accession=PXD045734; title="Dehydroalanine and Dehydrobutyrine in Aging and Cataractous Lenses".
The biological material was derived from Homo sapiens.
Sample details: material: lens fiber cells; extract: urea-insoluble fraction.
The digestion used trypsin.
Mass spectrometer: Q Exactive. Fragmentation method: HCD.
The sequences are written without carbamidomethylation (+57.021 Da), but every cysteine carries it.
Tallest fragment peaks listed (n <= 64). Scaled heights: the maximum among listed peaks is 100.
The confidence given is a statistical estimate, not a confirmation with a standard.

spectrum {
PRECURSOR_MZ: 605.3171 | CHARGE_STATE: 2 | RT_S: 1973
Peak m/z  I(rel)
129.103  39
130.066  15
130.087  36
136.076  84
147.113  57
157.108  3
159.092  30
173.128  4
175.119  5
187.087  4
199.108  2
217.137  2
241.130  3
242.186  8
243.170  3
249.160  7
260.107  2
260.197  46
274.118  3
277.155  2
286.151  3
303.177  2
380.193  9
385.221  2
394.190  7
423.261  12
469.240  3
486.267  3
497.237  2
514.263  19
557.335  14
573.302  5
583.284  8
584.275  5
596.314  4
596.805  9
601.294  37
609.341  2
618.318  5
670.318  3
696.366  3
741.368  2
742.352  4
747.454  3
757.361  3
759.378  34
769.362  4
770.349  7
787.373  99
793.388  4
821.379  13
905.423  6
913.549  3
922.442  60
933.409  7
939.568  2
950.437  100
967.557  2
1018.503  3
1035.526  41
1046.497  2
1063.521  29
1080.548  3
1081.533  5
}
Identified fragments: y_1 +K 147.113, y_2 +L 260.197, y_3 +Y 423.261, y_4 +W 609.341, y_5 +S 696.366, b_2 +RE 286.151, b_3 +V 385.221, b_4 +E 514.263, b_5 +S 601.294, b_6 +W 787.373, b_6^2+ 394.190, b_7 +Y 950.437, b_8 +L 1063.521, y_1-H2O 129.103, y_1-NH3 130.087, y_2-H2O 242.186, y_2-NH3 243.170, b_4-NH3 497.237, b_5-H2O 583.284, b_6-H2O 769.362, b_6-NH3 770.349, b_7-NH3 933.409, b_8-NH3 1046.497, a_4 486.267, a_5 573.302, a_6 759.378, a_7 922.442, a_8 1035.526, precursor-H2O^2+ 596.314, precursor-NH3^2+ 596.805, internal YL-CO 249.160, internal SW 274.118, internal YL 277.155, immonium Y 136.076, immonium W 159.092
Best match: REVESWYLK (prob. 99%)
Theoretical neutral mass: 1208.6190 Da
Explained intensity: 86%
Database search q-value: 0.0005
Termini: one end was not made by the enzyme
Residues whose order the peaks leave open: R1-E2